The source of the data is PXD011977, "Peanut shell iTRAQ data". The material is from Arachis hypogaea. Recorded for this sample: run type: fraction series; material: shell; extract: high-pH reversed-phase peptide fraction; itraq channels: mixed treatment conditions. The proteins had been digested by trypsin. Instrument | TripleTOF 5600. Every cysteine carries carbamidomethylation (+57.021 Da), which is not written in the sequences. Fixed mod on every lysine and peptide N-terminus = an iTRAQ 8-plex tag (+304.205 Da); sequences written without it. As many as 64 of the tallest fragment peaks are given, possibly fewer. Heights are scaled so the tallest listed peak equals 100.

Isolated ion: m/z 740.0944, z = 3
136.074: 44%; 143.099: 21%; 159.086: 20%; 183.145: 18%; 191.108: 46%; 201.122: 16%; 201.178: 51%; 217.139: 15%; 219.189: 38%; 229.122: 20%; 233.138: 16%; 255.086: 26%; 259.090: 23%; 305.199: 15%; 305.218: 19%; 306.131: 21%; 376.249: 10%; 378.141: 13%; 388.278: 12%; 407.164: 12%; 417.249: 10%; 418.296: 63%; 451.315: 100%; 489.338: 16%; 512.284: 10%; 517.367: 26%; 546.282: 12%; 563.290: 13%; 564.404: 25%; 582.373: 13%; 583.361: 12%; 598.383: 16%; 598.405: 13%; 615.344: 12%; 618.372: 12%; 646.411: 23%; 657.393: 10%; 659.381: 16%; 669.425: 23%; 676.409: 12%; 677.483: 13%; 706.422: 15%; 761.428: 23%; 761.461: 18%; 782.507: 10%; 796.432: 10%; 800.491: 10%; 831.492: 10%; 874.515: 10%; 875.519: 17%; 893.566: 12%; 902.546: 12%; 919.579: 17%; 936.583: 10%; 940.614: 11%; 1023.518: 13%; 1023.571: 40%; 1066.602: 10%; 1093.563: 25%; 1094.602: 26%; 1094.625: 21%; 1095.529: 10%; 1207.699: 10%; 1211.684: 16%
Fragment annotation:
  418.296 b1
  451.315 y1
  517.367 b2
  598.383 y2
  646.411 b3
  669.425 y3
  761.428 b4
  782.507 y4
  1023.518 b6
Leading candidate: LVEDFDALAGTIAFK
Posterior probability: 0.99
Chemical formula: C89[13C]14H164N22[15N]2O29; Calculated mass: 2217.2506 Da; Precursor error: +4.8 ppm; Intensity explained: 24%; Cleavages seen: 9 of 14; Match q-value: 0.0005; Observed mass: 2217.261 Da; Order not fixed by the main ion series: F5-D6, A7-T11